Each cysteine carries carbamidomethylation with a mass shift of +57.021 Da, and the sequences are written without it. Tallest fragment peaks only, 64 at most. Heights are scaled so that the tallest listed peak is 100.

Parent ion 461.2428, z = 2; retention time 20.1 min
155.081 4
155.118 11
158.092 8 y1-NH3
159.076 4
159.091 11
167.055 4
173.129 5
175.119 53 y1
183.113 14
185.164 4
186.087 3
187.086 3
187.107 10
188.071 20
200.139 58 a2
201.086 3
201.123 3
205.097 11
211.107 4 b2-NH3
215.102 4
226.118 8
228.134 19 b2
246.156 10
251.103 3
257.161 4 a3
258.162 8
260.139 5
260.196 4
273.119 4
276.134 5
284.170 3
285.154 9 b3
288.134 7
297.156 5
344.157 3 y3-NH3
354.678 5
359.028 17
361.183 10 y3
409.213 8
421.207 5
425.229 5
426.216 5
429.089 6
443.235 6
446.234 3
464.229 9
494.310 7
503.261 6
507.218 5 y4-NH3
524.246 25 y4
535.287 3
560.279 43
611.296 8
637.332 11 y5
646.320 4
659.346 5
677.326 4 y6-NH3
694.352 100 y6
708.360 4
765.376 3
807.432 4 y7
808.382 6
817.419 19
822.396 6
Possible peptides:
* NLGLYGER (99%)
PTMs: none; Molecular formula: C40H64N12O13; Intensity explained: 47%; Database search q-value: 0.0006; Order not fixed by the main ion series: G6-E7

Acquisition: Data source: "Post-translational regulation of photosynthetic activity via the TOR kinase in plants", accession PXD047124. organism=Nicotiana benthamiana. The sample: material: leaf; treatment: biotin labelling; time: 2 h; extract: streptavidin enrichment of biotinylated proteins. The enzyme used for digestion was trypsin. Mass spectrometer: Q Exactive. Fragmentation method: HCD.